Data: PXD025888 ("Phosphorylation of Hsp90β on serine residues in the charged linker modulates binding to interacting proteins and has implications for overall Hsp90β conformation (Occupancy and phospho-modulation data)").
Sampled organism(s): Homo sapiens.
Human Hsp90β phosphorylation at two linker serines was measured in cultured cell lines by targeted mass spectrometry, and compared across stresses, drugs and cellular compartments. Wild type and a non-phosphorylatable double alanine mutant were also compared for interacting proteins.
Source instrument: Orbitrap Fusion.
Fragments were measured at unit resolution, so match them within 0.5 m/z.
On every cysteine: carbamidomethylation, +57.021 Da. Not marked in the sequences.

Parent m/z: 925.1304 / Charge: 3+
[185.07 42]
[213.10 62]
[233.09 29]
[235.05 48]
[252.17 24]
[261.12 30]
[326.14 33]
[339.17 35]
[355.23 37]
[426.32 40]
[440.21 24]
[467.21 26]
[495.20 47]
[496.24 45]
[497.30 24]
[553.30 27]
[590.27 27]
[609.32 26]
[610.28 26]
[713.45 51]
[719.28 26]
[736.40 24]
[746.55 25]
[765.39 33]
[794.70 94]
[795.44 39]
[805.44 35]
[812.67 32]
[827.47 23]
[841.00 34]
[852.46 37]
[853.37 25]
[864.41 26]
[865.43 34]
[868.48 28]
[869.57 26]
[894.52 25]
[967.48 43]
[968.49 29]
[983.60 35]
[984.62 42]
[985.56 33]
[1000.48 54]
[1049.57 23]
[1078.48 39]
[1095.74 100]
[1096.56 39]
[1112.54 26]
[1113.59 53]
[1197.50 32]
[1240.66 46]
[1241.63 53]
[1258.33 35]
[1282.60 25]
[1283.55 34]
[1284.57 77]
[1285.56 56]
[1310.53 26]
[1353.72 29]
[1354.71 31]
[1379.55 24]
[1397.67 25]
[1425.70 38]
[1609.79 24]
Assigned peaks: nothing assigned
Best match: not identified